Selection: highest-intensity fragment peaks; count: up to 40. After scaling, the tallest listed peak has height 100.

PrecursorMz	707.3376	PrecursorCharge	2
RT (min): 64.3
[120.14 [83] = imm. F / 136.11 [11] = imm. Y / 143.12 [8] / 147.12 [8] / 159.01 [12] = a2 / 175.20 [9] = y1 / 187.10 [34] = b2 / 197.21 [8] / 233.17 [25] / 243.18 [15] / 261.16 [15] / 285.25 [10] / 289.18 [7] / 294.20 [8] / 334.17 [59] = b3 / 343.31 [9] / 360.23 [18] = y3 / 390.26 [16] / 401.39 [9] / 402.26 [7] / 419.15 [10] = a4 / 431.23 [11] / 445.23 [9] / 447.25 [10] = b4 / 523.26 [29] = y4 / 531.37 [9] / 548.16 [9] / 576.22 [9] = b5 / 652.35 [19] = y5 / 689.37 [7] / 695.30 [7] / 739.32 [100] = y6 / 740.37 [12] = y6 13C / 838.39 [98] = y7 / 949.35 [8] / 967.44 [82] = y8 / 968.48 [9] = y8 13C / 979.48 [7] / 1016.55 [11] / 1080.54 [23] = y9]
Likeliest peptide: GEFLEVSEYNAR
Posterior probability: 0.50
Lower-ranked matches: GEFIEVSEYNAR (prob. 0.50)
These differ only by I and L, which have the same mass.
Precursor neutral mass: 1412.661 Da

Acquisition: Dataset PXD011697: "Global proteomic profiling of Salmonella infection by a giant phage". Sample organism: Salmonella phage SPN3US. The sample: material: cells; medium: M9CA medium with glucose. Cleavage enzyme: trypsin. The data come from Orbitrap Fusion Lumos. Fragment masses are of low resolution, good to about 0.5 m/z.